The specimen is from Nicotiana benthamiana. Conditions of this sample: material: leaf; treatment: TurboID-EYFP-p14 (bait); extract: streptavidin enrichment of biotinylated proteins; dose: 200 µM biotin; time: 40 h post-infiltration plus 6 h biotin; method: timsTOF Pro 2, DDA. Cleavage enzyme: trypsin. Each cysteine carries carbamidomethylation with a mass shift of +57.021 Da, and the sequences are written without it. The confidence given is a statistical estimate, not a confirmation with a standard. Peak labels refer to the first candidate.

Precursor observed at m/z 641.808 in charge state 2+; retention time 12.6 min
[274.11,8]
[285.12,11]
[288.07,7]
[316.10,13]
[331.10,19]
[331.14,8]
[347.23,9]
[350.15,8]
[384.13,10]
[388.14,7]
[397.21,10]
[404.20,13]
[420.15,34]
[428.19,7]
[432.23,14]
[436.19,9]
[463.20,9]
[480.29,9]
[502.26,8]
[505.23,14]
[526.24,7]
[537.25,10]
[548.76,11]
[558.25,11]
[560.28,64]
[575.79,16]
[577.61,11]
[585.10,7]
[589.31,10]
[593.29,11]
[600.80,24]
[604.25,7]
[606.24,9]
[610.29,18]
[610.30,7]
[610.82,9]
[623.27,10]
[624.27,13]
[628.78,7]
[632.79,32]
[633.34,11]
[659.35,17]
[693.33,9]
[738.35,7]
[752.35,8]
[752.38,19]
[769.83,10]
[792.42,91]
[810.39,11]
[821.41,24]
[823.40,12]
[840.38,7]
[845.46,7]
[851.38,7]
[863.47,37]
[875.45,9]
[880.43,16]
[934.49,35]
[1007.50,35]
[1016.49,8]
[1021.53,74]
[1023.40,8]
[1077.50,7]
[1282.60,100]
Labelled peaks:
  347.23 y3
  792.42 y7
  863.47 y8
  432.23 y8²⁺
  934.49 y9
  1021.53 y10
  420.15 b4
  845.46 y8-H2O
  502.26 y10-H2O²⁺
  575.79 y11-H2O²⁺
  285.12 b3-CH4SO
  331.10 b3-H2O
  632.79 parent-H2O²⁺
Likeliest peptide: NM(+15.99)SAAPNYASLK
Certainty: fairly high, 90%
Close rivals: nothing close
PTMs: oxidation on M2
Share of listed intensity explained: 36%
Bonds covered: 5 of 11
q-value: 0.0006